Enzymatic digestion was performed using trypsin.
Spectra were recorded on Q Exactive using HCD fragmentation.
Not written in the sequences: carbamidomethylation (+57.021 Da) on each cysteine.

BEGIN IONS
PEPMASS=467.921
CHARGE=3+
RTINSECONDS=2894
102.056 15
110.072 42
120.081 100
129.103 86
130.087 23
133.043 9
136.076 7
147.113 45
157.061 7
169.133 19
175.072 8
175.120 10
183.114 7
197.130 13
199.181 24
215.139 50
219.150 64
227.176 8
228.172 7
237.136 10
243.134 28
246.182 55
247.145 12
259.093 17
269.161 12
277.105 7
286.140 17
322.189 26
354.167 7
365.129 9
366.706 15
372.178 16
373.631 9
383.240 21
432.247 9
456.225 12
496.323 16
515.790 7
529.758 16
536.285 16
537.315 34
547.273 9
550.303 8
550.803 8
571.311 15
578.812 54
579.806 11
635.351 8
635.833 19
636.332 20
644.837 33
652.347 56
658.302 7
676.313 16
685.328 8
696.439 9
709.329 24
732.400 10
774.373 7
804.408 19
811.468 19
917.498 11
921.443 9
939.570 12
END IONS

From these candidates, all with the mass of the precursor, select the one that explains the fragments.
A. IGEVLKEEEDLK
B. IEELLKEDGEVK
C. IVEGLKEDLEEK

Choice B, IEELLKEDGEVK. Matched b and y ions stand at 2 for A, 11 for B and 2 for C.

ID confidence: near certain, 99%
What each peak is: 129.103: y1-H2O; 246.182: y2; 215.139: a2; 147.113: y1; 644.837: y11^2+; 243.134: b2; 130.087: y1-NH3; 636.332: y11-NH3^2+; 635.833: y11-H2O^2+; 804.408: y7; 286.140: int(GEV); 372.178: b3; 676.313: y6; 571.311: y10-H2O^2+; 102.056: imm E; 917.498: y8; 547.273: y5; 432.247: y4; 515.790: y9^2+; 228.172: y2-H2O; 658.302: y6-H2O; 354.167: b3-H2O